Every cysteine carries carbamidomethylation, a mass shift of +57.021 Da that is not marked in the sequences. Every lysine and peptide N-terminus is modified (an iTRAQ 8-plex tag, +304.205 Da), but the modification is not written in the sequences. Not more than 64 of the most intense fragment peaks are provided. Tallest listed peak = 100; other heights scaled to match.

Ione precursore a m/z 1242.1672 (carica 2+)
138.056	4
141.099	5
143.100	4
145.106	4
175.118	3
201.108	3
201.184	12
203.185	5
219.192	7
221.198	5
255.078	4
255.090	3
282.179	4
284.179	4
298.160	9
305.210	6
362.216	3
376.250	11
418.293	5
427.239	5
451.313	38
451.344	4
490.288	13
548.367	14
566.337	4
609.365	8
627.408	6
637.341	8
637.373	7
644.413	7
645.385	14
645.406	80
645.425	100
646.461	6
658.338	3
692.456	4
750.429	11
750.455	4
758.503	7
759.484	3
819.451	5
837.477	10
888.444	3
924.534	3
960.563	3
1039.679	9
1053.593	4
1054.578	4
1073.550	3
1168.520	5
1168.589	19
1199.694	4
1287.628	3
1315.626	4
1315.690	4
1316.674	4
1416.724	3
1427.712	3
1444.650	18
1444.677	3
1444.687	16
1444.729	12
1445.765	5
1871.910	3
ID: ANFLSSEDFEPALIPPK
Reliability: 0.99
PTMs: only the fixed ones
Calculated mass: 2482.3569 Da
Error: -14.9 ppm
Bonds covered: 12 of 16
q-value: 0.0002
Observed mass: 2482.320 Da
Residues the ladder does not order: S6-D8, P11-L13
Fragment ions:
282.179  int PAL
305.210  tag ion
376.250  b1
451.313  y1
490.288  b2
548.367  y2
609.365  a3
627.408  y3-18
637.373  b3
645.425  y3
750.455  b4
758.503  y4
819.451  b5-18
837.477  b5
1039.679  y7
1054.578  y16^2
1168.589  b8
1315.626  b9
1444.687  b10

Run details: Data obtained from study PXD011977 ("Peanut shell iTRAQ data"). The sample was prepared from Arachis hypogaea. Sample conditions: run type: fraction series; material: shell; extract: high-pH reversed-phase peptide fraction; itraq channels: mixed treatment conditions. Protein cleavage by trypsin. Instrument = TripleTOF 5600.